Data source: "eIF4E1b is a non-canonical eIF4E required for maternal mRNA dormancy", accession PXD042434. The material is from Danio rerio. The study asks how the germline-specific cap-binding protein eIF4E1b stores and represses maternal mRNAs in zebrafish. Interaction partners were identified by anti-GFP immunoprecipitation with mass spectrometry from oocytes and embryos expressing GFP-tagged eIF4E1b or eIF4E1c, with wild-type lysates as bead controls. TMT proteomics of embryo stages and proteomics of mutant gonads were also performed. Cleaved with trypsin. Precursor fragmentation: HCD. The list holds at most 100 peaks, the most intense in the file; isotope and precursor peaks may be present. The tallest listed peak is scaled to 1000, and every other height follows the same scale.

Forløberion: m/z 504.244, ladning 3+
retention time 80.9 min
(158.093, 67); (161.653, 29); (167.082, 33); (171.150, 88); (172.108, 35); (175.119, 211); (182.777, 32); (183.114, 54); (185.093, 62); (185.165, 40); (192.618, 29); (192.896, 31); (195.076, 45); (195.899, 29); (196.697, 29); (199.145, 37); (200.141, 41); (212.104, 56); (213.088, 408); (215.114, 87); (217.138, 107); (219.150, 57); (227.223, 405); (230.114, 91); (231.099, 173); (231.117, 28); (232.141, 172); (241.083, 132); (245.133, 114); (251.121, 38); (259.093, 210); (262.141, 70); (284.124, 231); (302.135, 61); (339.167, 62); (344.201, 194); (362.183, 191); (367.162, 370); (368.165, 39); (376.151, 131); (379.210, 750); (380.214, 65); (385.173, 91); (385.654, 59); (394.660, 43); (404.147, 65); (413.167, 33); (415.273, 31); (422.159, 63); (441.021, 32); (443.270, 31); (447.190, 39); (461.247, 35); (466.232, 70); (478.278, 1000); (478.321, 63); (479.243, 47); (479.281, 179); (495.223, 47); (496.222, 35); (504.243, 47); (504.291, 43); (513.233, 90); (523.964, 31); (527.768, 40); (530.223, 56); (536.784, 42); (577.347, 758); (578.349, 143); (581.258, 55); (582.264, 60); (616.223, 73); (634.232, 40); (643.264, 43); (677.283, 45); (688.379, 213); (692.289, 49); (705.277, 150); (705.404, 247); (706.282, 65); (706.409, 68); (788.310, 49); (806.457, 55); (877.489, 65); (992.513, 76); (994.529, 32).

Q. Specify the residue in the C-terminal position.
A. R = arginine.

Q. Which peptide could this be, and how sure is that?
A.
1. EEYPDATQVVFGR	99%

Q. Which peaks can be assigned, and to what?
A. 158.093 y1-NH3, 171.150 int. VV-CO, 175.119 y1, 185.093 int. PD-CO, 199.145 int. VV, 212.104 int. TQ-H2O, 213.088 int. PD, 215.114 y2-NH3, 230.114 int. TQ, 231.099 a2, 231.117 int. TQ 13C, 232.141 y2, 241.083 b2-H2O, 259.093 b2, 284.124 int. PDA, 362.183 y3-NH3, 376.151 int. YPD, 379.210 y3, 380.214 y3 13C, 385.173 int. PDAT, 404.147 b3-H2O, 422.159 b3, 447.190 int. YPDA, 461.247 y4-NH3, 478.278 y4, 479.281 y4 13C, 504.243 parent^3, 513.233 int. PDATQ, 536.784 y10-NH3^2, 577.347 y5, 578.349 y5 13C, 616.223 b5-H2O, 634.232 b5, 677.283 a6, 688.379 y6-NH3, 705.277 b6, 705.404 y6, 706.282 b6 13C, 706.409 y6 13C, 788.310 b7-H2O, 806.457 y7, 877.489 y8, 992.513 y9

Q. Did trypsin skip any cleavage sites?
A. None were missed.

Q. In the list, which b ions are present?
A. b2, b3, b5 and b6.

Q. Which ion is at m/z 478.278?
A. m/z 478.278 corresponds to y4, i.e. the last 4 residues (VFGR), charge 1+.

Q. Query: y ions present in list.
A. y1, y2, y3, y4, y5, y6, y7, y8 and y9.